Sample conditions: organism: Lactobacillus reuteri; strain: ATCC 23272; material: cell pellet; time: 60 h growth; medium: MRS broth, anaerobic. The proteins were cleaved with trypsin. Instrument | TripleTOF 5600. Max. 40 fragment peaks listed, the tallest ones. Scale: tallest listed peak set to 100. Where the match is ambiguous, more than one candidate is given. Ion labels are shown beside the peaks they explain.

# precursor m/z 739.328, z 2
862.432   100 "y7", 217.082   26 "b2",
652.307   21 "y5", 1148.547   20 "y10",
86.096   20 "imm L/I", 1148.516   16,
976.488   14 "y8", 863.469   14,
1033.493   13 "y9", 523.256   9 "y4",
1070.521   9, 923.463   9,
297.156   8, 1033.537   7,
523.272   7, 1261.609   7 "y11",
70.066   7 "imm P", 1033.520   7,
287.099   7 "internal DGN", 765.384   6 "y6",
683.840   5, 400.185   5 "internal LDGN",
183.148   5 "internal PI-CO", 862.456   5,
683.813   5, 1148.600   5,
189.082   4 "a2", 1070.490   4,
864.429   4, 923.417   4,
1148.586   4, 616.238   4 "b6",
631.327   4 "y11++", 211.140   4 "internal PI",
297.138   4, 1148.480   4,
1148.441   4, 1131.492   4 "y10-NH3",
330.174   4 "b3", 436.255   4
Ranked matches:
1. TDLDGNPIENSFR, probability 99%
Modifications: none | Chemical formula: C62H96N18O24 | Calculated monoisotopic mass: 1476.6845 Da | Observed mass: 1476.641 Da | Order not shown by the fragments: T1-D2, N10-R13